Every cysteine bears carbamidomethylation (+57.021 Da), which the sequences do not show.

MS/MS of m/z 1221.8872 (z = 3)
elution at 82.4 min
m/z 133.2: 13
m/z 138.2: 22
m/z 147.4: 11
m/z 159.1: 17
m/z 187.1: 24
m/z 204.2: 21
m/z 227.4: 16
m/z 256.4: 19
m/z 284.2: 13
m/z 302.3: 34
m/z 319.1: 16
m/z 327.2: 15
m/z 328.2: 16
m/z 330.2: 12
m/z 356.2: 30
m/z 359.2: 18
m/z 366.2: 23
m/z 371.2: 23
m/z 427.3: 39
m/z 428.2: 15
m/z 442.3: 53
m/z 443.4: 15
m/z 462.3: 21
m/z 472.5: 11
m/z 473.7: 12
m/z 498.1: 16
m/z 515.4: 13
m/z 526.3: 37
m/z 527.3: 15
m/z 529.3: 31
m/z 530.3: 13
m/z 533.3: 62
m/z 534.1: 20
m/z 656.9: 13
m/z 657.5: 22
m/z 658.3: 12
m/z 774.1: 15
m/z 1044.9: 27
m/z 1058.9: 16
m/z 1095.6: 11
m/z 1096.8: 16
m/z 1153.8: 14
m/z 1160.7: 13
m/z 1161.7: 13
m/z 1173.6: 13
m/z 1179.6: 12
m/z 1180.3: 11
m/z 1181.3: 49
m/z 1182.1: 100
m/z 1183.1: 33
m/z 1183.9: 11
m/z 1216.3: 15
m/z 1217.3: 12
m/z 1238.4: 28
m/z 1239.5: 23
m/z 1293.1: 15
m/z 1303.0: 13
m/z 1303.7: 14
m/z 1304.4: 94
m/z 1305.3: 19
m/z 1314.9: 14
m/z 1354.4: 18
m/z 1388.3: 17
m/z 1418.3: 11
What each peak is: {"y3 +LVK": 359.2, "y4 +I": 472.5, "y10": 1058.9, "y13 +GAQ": 1314.9, "y20^2": 1095.6, "y23^2 +IGD": 1238.4, "y29^3": 1044.9, "b2 +DA": 187.1, "b3 +D": 302.3, "b4 +C": 462.3, "b5 +A": 533.3, "b3-H2O": 284.2, "a2": 159.1, "b24^2 or y24^2": 1303.7, "precursor-H2O^3": 1216.3, "b5 isotope": 534.1}
Match: DADCAPEEAVMIGDDCRDDVDGAQN(deam)IGMLGILVK
Certainty: 0.50
Lower-ranked matches: DADCAPEEAVMIGDDCRDDVDGAQ(deam)NIGMLGILVK (prob. 0.25); DADCAPEEAVMIGDDCRDDVDGAQNIGMLGILVK via the M+1 peak (prob. 0.05); something else (prob. 0.20)
Neutral mass: 3662.640 Da

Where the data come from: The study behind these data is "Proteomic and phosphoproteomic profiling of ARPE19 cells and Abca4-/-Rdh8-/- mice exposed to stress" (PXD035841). Species in the dataset: Homo sapiens and Mus musculus. Sample conditions: genotype: Abca4-/-Rdh8-/- double knockout; material: retina. Proteins were subjected to digestion with trypsin. The instrument was Orbitrap Fusion Lumos, and the fragmentation method was HCD. MS2 resolution: low (0.5 m/z tolerance).